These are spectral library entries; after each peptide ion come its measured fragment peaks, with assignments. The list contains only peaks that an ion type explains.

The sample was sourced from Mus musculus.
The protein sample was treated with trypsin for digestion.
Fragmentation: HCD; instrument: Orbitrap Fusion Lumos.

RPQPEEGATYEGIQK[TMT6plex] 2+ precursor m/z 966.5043
{957.993, 1000} <p-NH3++>
{230.170, 511} <tag ion>
{957.500, 374} <p-H2O++>
{376.276, 333} <y1>
{674.440, 286} <y4>
{504.335, 274} <y2>
{1258.571, 267} <b11>
{1400.681, 253} <a13>
{737.358, 212} <b6>
{1230.576, 181} <a11>
{1550.790, 180} <y12>
{1556.735, 164} <b14>
{1528.740, 145} <a14>
{1195.653, 143} <y9>
{1315.592, 141} <b12>
{608.316, 134} <b5>
{237.135, 125} <b2-NH3>
{803.483, 107} <y5>
{1428.676, 106} <b13>
{1241.545, 105} <b11-NH3>
{709.364, 100} <a6>
{1067.594, 85} <y7>
{720.331, 85} <b6-NH3>
{254.161, 82} <b2>
{948.454, 81} <b9-H2O>
{865.418, 73} <b8>
{580.321, 67} <a5>
{837.422, 67} <a8>
{1324.696, 64} <y10>
{591.289, 63} <b5-NH3>
{487.308, 61} <y2-NH3>
{617.419, 60} <y3>
{364.210, 59} <b3-H2O>
{1101.533, 56} <a10>
{365.194, 55} <b3-NH3>
{1298.565, 55} <b12-NH3>
{1539.710, 55} <b14-NH3>
{1129.528, 55} <b10>
{382.220, 52} <b3>
Certainty: confident

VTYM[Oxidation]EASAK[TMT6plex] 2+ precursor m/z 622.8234
{534.345, 1000} <y3>
{605.382, 897} <y4>
{734.425, 814} <y5>
{136.075, 542} <imm Y>
{376.276, 513} <y1>
{447.313, 467} <y2>
{817.462, 356} <y6-CH4SO>
{230.170, 214} <tag ion>
{346.176, 208} <b3-H2O>
{277.085, 206} <int M[Oxidation]E>
{716.414, 153} <y5-H2O>
{881.459, 133} <y6>
{348.122, 123} <int M[Oxidation]EA>
{311.106, 120} <int YM[Oxidation]>
{980.527, 115} <y7-CH4SO>
{440.148, 108} <int YM[Oxidation]E>
{237.123, 104} <int TY-CO>
{173.128, 94} <a2>
{247.107, 79} <int TY-H2O>
{183.112, 64} <b2-H2O>
{422.138, 61} <int YM[Oxidation]E-H2O>
{249.090, 57} <int M[Oxidation]E-CO>
{587.370, 51} <y4-H2O>
{259.075, 49} <int M[Oxidation]E-H2O>
{330.112, 44} <int M[Oxidation]EA-H2O>
{201.123, 42} <b2>
{516.333, 37} <y3-H2O>
{511.220, 32} <b4>
{265.118, 29} <int TY>
{1044.525, 29} <y7>
{359.251, 29} <y1-NH3>
{364.185, 25} <b3>
{493.210, 24} <b4-H2O>
Certainty: confident

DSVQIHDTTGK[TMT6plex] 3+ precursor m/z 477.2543
{750.419, 1000} <y5>
{433.297, 756} <y2>
{635.392, 726} <y4>
{534.345, 463} <y3>
{444.243, 443} <y6++>
{175.071, 366} <a2>
{253.093, 363} <int HD>
{887.477, 338} <y6>
{376.276, 226} <y1>
{230.170, 203} <tag ion>
{228.134, 175} <int VQ>
{159.113, 164} <int SV-CO>
{203.066, 155} <b2>
{435.238, 151} <y6-H2O++>
{251.150, 139} <int IH>
{284.124, 133} <b3-H2O>
{732.409, 111} <y5-H2O>
{366.177, 95} <int IHD>
{556.302, 92} <y8-NH3++>
{555.809, 79} <y8-H2O++>
{617.382, 77} <y4-H2O>
{223.155, 69} <int IH-CO>
{354.141, 58} <int HDT>
{185.056, 53} <b2-H2O>
{379.209, 50} <int QIH>
{500.785, 46} <y7++>
{869.467, 33} <y6-H2O>
{494.237, 32} <int QIHD>
{1000.561, 27} <y7>
{187.108, 26} <int SV>
{336.130, 24} <int HDT-H2O>
Certainty: confident

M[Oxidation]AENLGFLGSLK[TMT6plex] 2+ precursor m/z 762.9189
{633.414, 1000} <y4>
{950.587, 995} <y7>
{746.497, 658} <y5>
{376.276, 549} <y1>
{219.080, 379} <b2>
{230.170, 323} <tag ion>
{893.566, 294} <y6>
{576.392, 288} <y3>
{191.085, 240} <a2>
{489.360, 226} <y2>
{348.123, 211} <b3>
{1063.671, 188} <y8>
{284.124, 130} <b3-CH4SO>
{155.082, 126} <b2-CH4SO>
{1177.714, 122} <y9>
{462.166, 96} <b4>
{398.168, 94} <b4-CH4SO>
{575.250, 92} <b5>
{120.081, 90} <imm F>
{244.093, 76} <int EN>
{511.252, 76} <b5-CH4SO>
{228.134, 66} <int NL>
{932.577, 64} <y7-H2O>
{315.130, 62} <int AEN>
{615.403, 57} <y4-H2O>
{226.082, 45} <int EN-H2O>
{285.156, 43} <int NLG>
{339.167, 41} <int ENL-H2O>
{434.171, 40} <a4>
{318.181, 38} <int LGF>
{330.112, 38} <b3-H2O>
{568.274, 36} <b6-CH4SO>
{357.177, 35} <int ENL>
{1160.688, 34} <y9-NH3>
{444.155, 34} <b4-H2O>
{1306.756, 33} <y10>
Certainty: confident

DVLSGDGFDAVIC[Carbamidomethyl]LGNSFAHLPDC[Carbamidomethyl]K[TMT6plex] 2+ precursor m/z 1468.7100
{748.386, 1000} <y4>
{536.307, 365} <y2>
{861.470, 234} <y5>
{230.170, 135} <tag ion>
{998.529, 117} <y6>
{187.108, 93} <a2>
{215.103, 84} <b2>
{1069.566, 71} <y7>
{376.276, 69} <y1>
{651.334, 53} <y3>
{320.124, 49} <int DGF>
{1475.732, 48} <y11 isotope>
{328.187, 42} <b3>
{373.172, 32} <int LSGD>
{274.122, 31} <int IC[Carbamidomethyl]>
{391.162, 31} <int GFDA>
{1474.729, 31} <y11>
{1304.669, 27} <y9 isotope>
{120.081, 27} <imm F>
{959.410, 25} <b10-H2O>
{331.141, 23} <int C[Carbamidomethyl]LG>
{1217.636, 23} <y8 isotope>
{435.151, 23} <int DGFD>
{1216.634, 23} <y8>
{977.421, 21} <b10>
{1303.665, 20} <y9>
{286.140, 20} <int DAV>
{201.123, 19} <int LS>
{317.109, 18} <int SGDG>
{334.139, 18} <int FDA>
Certainty: confident